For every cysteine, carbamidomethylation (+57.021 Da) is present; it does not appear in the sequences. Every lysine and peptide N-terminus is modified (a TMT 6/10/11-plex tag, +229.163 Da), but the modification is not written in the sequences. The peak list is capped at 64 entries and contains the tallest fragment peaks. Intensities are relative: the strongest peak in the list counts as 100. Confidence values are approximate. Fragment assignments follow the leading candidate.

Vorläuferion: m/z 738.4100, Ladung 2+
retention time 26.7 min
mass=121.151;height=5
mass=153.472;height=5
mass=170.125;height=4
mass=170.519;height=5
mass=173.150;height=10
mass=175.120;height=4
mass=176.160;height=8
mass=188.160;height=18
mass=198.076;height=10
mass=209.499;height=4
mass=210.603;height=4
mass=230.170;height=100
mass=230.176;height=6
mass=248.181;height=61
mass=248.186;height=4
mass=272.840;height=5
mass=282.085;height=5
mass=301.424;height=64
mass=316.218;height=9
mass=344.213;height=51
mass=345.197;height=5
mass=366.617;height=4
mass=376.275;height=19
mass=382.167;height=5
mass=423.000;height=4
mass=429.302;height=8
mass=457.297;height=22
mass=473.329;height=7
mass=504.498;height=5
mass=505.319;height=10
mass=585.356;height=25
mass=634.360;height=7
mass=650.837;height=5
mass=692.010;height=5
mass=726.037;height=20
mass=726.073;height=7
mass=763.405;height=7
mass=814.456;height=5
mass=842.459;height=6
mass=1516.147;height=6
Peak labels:
y1 376.275
y2 505.319
y3 634.360
y4 763.405
b1 344.213
b2 457.297
b3 585.356
b5 842.459
a1 316.218
a2 429.302
tag ion 230.170
Call: NLQQEEEK (99%)
Modifications: only the fixed ones
Theoretical neutral mass: 1474.8033 Da
Stretches of unproven order: none

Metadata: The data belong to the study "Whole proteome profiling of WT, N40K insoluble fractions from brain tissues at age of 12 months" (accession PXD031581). Sample source (organism): Mus musculus. Sample details: run type: fraction series; material: hippocampus; time: 12 months of age; extract: RIPA-insoluble fraction (8 M urea, 2% SDS); tmt mix: wild type and N40K transgenic; fraction: 25. Protease for the digest: trypsin. Instrument = Q Exactive HF; fragmentation = HCD.